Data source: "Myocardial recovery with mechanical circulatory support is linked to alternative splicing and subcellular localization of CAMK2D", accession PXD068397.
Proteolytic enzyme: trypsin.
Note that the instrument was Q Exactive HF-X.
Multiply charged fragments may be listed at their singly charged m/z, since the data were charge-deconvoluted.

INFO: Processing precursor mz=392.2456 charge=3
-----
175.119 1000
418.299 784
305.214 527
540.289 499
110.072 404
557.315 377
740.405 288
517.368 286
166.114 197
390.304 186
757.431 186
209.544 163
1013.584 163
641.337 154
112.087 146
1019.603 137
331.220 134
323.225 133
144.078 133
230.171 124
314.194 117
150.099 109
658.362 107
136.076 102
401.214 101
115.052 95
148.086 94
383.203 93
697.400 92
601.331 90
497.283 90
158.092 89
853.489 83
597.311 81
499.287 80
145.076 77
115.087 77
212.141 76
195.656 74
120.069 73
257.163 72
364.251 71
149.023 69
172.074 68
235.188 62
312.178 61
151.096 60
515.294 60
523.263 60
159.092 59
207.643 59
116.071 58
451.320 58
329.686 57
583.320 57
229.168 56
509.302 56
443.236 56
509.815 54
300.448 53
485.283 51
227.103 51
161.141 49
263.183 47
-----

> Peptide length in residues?
Residues: 7.

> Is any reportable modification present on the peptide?
Yes, this peptide carries a TMTpro tag on the N-terminus.

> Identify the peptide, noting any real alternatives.
  (tmtpro)-IVTPERR (high, 98%)

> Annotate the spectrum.
immonium R-NH3 (112.087); y1-NH3 (158.092); y2++ (166.114); y1 (175.119); internal PE (227.103); tag ion (305.214); y2-NH3 (314.194); y5++ (329.686); y2 (331.220); internal PER (383.203); a1 (390.304); b1 (418.299); y3-NH3 (443.236); b2 (517.368); y4-NH3 (540.289); y4 (557.315); y5-NH3 (641.337); y5 (658.362); y6-NH3 (740.405); y6 (757.431)

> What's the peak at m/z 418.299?
You are looking at b1 at m/z 418.299, which corresponds to the first residue (I), charge 1+.

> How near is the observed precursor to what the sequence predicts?
theoretical_mz=392.2458; error=-0.4 ppm.

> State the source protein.
Arf-GAP with dual PH domain-containing protein 2 (ADAP2, Q9NPF8), residues 332 to 338; it is shared, with other genes numbering 1.